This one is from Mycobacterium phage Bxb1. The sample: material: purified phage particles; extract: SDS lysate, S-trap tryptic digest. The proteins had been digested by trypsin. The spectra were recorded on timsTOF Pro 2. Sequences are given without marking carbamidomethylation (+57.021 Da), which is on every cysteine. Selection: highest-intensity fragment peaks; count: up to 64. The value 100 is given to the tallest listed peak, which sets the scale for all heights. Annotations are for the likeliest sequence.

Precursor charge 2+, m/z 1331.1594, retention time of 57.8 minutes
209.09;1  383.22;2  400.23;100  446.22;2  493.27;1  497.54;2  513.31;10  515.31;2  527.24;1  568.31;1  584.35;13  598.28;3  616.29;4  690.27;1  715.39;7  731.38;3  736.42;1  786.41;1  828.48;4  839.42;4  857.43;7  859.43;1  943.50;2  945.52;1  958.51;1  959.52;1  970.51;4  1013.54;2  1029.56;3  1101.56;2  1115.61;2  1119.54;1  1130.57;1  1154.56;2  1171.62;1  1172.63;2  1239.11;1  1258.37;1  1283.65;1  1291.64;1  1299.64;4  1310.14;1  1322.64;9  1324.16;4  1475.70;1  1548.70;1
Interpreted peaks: 400.23 = y3 | 513.31 = y4 | 527.24 = b6-18 | 584.35 = y5 | 598.28 = b7-18 | 616.29 = b7 | 715.39 = y6 | 828.48 = y7 | 839.42 = b9-18 | 857.43 = b9 | 970.51 = b10 | 1013.54 = y9 | 1101.56 = b11 | 1171.62 = y11 | 1322.64 = precursor-17(2+)
Sequence: SVTDAAAQILMNM(+15.99)QGTANLMAIPQR
Conf.: 75%
Alternatives: SVTDAAAQILM(+15.99)NMQGTANLMAIPQR (confidence 10%)
Too few site-determining ions to place the modification firmly.
From protein: Portal protein (11, Q9B0B0)
Species: Mycobacterium phage
Neutral mass: 2660.304 Da